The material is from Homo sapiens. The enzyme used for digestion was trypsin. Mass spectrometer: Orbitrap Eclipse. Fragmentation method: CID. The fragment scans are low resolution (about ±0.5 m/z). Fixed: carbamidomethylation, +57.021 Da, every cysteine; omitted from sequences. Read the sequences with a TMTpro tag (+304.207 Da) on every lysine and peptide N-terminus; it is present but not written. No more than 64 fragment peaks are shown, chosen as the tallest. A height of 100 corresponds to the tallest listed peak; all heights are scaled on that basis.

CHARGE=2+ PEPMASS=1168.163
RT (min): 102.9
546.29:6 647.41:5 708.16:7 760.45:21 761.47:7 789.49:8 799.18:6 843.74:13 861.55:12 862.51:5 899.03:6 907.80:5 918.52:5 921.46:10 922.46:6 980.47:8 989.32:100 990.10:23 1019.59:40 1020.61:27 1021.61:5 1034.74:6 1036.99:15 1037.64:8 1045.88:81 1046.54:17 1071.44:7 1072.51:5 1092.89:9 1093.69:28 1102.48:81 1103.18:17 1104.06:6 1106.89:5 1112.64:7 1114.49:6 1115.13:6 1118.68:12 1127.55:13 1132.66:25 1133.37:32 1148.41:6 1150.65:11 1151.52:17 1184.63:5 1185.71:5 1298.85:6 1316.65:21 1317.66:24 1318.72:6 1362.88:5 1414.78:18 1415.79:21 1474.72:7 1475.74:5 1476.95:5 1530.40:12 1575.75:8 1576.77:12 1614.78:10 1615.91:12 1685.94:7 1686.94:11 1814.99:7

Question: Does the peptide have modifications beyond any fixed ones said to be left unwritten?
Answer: No, nothing to report.

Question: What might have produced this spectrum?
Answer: {"QITITGTPANISLAQYLIN": 0.99}

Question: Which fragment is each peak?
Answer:
921.46,y8
1316.65,y12
1474.72,y14
1575.75,y15
546.29,b2
647.41,b3
760.45,b4
861.55,b5
918.52,b6
1019.59,b7
1414.78,b11
1614.78,b13
1685.94,b14
761.47,b4 isotope
862.51,b5 isotope
922.46,y8 isotope
1020.61,b7 isotope
1475.74,y14 isotope
1615.91,b13 isotope

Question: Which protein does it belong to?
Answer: Poly(rC)-binding protein 3 (PCBP3, P57721), residues 340 to 358.